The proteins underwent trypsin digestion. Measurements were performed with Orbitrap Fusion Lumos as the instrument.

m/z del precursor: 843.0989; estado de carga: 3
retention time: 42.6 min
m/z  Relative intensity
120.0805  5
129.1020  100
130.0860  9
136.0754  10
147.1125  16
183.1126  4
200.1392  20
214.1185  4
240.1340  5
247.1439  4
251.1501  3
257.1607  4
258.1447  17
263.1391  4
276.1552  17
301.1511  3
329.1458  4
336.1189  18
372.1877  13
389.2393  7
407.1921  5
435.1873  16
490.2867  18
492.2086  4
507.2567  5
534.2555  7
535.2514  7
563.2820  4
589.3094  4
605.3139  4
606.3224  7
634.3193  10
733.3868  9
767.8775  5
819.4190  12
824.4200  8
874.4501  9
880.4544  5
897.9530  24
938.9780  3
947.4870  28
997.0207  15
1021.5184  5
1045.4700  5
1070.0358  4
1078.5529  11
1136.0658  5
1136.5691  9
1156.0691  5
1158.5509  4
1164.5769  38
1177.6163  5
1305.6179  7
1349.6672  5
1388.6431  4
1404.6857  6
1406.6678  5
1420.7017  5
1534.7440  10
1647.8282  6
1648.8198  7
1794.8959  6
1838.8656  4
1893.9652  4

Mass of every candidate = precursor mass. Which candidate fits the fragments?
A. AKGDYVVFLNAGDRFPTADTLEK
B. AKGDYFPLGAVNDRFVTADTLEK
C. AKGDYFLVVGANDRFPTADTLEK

A.

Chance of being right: 99%
Interpreted peaks:
  120.0805 b3-H2O 2+
  129.1020 y1-H2O
  130.0860 y1-NH3
  136.0754 imm Y
  147.1125 y1
  183.1126 b2-NH3
  200.1392 b2
  240.1340 b3-NH3
  247.1439 int(VF)
  257.1607 b3
  258.1447 y2-H2O
  263.1391 int(YV)
  276.1552 y2
  301.1511 int(KGD)
  336.1189 int(GDY)
  372.1877 b4
  389.2393 y3
  435.1873 int(GDYV)
  490.2867 y4
  507.2567 a5
  535.2514 b5
  589.3094 y10 2+
  605.3139 y5
  606.3224 a6
  634.3193 b6
  733.3868 b7
  767.8775 y14 2+
  819.4190 y22 3+
  824.4200 y15 2+
  874.4501 y8
  880.4544 b8
  897.9530 y16 2+
  938.9780 y17-NH3 2+
  947.4870 y17 2+
  997.0207 y18 2+
  1021.5184 y9
  1070.0358 b20 2+
  1078.5529 y19 2+
  1136.0658 y20 2+
  1136.5691 y20 2+ iso1
  1156.0691 y21-NH3 2+
  1164.5769 y21 2+
  1177.6163 y10
  1349.6672 y12
  1420.7017 y13
  1534.7440 y14
  1647.8282 y15
  1648.8198 y15 iso1
  1794.8959 y16
  1893.9652 y17